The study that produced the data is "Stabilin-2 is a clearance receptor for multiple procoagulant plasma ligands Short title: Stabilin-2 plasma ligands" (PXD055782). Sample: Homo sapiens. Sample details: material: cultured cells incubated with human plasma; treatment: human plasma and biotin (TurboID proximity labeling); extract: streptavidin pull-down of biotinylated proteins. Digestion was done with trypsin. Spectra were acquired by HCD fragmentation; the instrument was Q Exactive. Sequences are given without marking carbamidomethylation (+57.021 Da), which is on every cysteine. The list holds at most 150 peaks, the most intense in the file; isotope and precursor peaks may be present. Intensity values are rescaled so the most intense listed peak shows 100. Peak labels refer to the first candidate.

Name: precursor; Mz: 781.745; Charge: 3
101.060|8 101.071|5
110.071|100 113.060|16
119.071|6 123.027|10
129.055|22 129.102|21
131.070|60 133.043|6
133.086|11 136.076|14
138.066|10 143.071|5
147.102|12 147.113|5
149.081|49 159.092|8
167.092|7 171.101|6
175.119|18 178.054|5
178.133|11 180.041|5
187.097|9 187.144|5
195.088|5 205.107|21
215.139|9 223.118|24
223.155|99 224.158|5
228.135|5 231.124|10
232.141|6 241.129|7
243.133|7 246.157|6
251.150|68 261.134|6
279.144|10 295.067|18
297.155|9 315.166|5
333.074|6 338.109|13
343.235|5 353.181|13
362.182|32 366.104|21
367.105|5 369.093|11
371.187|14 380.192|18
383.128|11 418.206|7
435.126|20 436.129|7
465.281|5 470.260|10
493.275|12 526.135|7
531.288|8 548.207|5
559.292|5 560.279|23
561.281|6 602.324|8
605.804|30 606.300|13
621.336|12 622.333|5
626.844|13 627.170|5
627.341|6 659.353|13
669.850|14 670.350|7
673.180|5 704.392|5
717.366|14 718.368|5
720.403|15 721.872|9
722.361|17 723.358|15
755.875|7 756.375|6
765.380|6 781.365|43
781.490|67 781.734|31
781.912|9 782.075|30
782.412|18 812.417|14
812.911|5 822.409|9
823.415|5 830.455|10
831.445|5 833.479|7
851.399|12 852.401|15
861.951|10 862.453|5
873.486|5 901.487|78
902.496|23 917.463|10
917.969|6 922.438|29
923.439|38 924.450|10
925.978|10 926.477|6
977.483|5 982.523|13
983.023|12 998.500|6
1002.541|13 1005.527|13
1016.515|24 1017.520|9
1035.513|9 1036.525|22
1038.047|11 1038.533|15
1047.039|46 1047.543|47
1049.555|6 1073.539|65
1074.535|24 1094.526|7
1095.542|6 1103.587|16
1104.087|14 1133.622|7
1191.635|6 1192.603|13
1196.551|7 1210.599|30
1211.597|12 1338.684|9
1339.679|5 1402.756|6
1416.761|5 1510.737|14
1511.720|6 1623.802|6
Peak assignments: [(101.071, "immonium Q"), (110.071, "immonium H"), (159.092, "immonium W"), (167.092, "HG-CO internal"), (175.119, "y1"), (195.088, "HG internal"), (215.139, "IE-CO internal"), (223.155, "a2"), (224.158, "a2 13C"), (228.135, "QV internal"), (243.133, "IE internal"), (251.150, "b2"), (362.182, "b3-H2O"), (380.192, "b3"), (418.206, "y3"), (465.281, "a4"), (470.260, "EIQV internal"), (493.275, "b4"), (531.288, "y4"), (605.804, "y10^2+"), (621.336, "b5"), (622.333, "b5 13C"), (626.844, "b11-H2O^2+"), (627.341, "b11-H2O^2+ 13C"), (669.850, "y11^2+"), (670.350, "y11^2+ 13C"), (717.366, "y5"), (718.368, "y5 13C"), (720.403, "b6"), (721.872, "b13^2+"), (755.875, "y13^2+"), (756.375, "y13^2+ 13C"), (812.417, "y14^2+"), (830.455, "y6"), (833.479, "b7"), (861.951, "y15^2+"), (862.453, "y15^2+ 13C"), (873.486, "b8-NH3"), (901.487, "y7"), (902.496, "y7 13C"), (917.463, "y16-NH3^2+"), (917.969, "y16-NH3^2+ 13C"), (925.978, "y16^2+"), (926.477, "y16^2+ 13C"), (982.523, "y17^2+"), (983.023, "y17^2+ 13C"), (998.500, "y8-H2O"), (1005.527, "b9"), (1016.515, "y8"), (1017.520, "y8 13C"), (1038.047, "y18-H2O^2+"), (1038.533, "y18-NH3^2+"), (1047.039, "y18^2+"), (1047.543, "y18^2+ 13C"), (1073.539, "y9"), (1074.535, "y9 13C"), (1103.587, "y19^2+"), (1104.087, "y19^2+ 13C"), (1133.622, "b10"), (1192.603, "y10-H2O"), (1210.599, "y10"), (1211.597, "y10 13C"), (1338.684, "y11"), (1339.679, "y11 13C"), (1510.737, "y13"), (1623.802, "y14")]
Best candidate: HIEIQVLGDKHGN(+0.98)ALWLNER
Conf.: confident
Modified residues: deamidation on N13 | Elemental formula: C104H163N31O31 | Share of listed intensity explained: 51% | Bonds covered: 17 of 19 | From protein: Propionyl-CoA carboxylase alpha chain, mitochondrial (PCCA, P05165) | Residues: 269-288 | Measured neutral mass: 2342.213 Da